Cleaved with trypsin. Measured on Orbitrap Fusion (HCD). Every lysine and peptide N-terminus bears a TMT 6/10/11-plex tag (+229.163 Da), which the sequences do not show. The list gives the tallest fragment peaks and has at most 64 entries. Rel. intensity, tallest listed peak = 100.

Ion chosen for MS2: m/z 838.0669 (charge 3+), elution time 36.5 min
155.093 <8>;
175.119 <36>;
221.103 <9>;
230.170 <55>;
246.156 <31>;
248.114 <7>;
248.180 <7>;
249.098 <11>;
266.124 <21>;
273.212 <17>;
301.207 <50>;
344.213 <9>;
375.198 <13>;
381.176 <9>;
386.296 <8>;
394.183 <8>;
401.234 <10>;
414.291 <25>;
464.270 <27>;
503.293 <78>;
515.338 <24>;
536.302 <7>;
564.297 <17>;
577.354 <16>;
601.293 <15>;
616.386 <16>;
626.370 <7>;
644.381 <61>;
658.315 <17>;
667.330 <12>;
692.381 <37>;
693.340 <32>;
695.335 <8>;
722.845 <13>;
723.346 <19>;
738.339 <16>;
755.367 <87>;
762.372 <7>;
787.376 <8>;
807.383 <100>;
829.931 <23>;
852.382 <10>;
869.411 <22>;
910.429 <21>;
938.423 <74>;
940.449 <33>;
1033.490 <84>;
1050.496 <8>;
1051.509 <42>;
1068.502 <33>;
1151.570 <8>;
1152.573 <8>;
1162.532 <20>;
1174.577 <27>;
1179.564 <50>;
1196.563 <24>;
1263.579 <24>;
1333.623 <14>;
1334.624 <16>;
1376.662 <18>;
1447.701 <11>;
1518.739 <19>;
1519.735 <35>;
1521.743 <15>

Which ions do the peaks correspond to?
175.12 [y1] | 230.17 [cleaved tag] | 246.16 [y2] | 266.12 [internal QH] | 344.21 [b1] | 375.20 [y3] | 381.18 [internal PGPE] | 394.18 [internal QHQ] | 401.23 [b2] | 536.30 [a3] | 564.30 [b3] | 601.29 [y5] | 658.32 [y6] | 693.34 [b4] | 722.85 [b10 2+] | 723.35 [b10 2+ M+1] | 738.34 [y7-NH3] | 755.37 [y7] | 807.38 [b5] | 852.38 [y8-NH3] | 869.41 [y8] | 910.43 [y16 2+] | 938.42 [b6] | 940.45 [y9] | 1033.49 [b7-H2O] | 1050.50 [y10-H2O] | 1051.51 [b7] | 1068.50 [y10] | 1151.57 [a8] | 1152.57 [a8 M+1] | 1162.53 [b8-NH3] | 1179.56 [b8] | 1196.56 [y11] | 1333.62 [y12] | 1334.62 [y12 M+1]

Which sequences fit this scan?
1. NGYENMLQHQQANPGPEEAR, 99%

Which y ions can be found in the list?
y1, y2, y3, y5, y6, y7, y8, y9, y10, y11, y12 and y16.

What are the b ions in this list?
b1, b2, b3, b4, b5, b6, b7, b8 and b10.

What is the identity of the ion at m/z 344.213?
m/z 344.213 is assigned as b1, that is, the first residue (N), charge 1+.

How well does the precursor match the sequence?
Theory gives m/z 838.0661; the error is then +1.0 ppm.